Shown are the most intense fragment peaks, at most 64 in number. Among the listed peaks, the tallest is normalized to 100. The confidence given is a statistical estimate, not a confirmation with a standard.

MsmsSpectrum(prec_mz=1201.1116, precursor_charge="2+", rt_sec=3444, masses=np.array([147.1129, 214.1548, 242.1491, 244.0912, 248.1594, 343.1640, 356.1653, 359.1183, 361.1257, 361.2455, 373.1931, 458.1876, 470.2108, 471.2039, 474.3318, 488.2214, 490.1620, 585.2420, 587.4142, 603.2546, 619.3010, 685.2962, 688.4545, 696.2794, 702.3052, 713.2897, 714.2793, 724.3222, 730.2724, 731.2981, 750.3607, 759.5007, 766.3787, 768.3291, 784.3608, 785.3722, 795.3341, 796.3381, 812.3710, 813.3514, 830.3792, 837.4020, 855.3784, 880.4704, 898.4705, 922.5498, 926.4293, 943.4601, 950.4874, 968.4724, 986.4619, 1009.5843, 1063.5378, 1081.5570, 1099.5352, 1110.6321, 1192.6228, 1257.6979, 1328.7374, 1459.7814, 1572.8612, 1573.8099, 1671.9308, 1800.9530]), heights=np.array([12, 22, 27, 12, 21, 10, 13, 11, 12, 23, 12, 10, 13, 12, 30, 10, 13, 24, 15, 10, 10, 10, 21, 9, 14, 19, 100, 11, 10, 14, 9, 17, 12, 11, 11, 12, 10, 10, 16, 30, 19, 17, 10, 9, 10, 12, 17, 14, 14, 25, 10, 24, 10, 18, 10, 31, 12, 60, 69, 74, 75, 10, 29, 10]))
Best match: [Gln->pyro-Glu]-QLMDNEVLM[Oxidation]AFTSYATIILTK [moderate] or [Gln->pyro-Glu]-QLM[Oxidation]DNEVLMAFTSYATIILTK [very low]
Positional isomers that this scan does not fully resolve.
Source protein: Microsomal glutathione S-transferase 1 (Mgst1, Q91VS7)
Taxon: Mus musculus
Annotation (top candidate):
- y1, 147.1129
- internal NE, 244.0912
- y2, 248.1594
- internal NEV, 343.1640
- b3, 356.1653
- internal DNE, 359.1183
- y3, 361.2455
- internal DNEV, 458.1876
- y4, 474.3318
- internal MDNE, 490.1620
- b5, 585.2420
- y5, 587.4142
- y6, 688.4545
- b6-H2O, 696.2794
- b6, 714.2793
- y7, 759.5007
- b7-H2O, 795.3341
- b7-H2O iso1, 796.3381
- b7, 813.3514
- y8, 922.5498
- b8, 926.4293
- y9, 1009.5843
- y10, 1110.6321
- y11, 1257.6979
- y12, 1328.7374

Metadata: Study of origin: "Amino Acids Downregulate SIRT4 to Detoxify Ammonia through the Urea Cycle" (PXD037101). The material is from Mus musculus. The study asks how amino acids regulate ammonia removal and shows that SIRT4 removes lysine carbamylation from ornithine transcarbamylase (OTC K307) to inactivate it. These two runs are carbamyl-lysine-enriched peptide analyses of mouse liver, used to screen for carbamylated proteins. Experimental condition: material: liver; extract: carbamyl-lysine peptide immunoenrichment. Proteins were proteolysed with trypsin. Note that the data were acquired on Orbitrap Fusion Lumos with HCD fragmentation.